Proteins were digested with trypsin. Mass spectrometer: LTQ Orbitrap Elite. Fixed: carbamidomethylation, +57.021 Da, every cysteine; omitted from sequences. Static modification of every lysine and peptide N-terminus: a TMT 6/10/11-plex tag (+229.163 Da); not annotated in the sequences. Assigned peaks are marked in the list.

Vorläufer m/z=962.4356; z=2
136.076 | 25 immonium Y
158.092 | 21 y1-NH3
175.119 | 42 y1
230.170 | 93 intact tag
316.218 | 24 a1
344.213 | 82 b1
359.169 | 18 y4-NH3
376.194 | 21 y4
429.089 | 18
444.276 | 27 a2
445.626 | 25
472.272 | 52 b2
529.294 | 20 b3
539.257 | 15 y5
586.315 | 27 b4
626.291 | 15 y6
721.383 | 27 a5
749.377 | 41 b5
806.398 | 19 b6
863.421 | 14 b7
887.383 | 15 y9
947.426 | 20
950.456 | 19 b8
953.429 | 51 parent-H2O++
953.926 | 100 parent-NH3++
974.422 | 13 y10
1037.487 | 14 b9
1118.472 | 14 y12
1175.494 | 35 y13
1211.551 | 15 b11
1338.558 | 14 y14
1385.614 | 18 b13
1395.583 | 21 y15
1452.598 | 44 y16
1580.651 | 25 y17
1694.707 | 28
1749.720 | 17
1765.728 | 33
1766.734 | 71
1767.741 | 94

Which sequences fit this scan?
NQGGYGGSSSSSSYGSGR
Confidence in the match: 0.99

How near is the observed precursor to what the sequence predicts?
Calculated m/z 962.4352 implies an error of +0.5 ppm.

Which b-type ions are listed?
b1, b2, b3, b4, b5, b6, b7, b8, b9, b11 and b13.

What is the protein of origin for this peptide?
Heterogeneous nuclear ribonucleoprotein A1 (Hnrnpa1, P04256), residues 301 to 318; number of other genes with the same peptide: 1.

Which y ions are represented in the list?
y1, y4, y5, y6, y9, y10, y12, y13, y14, y15, y16 and y17.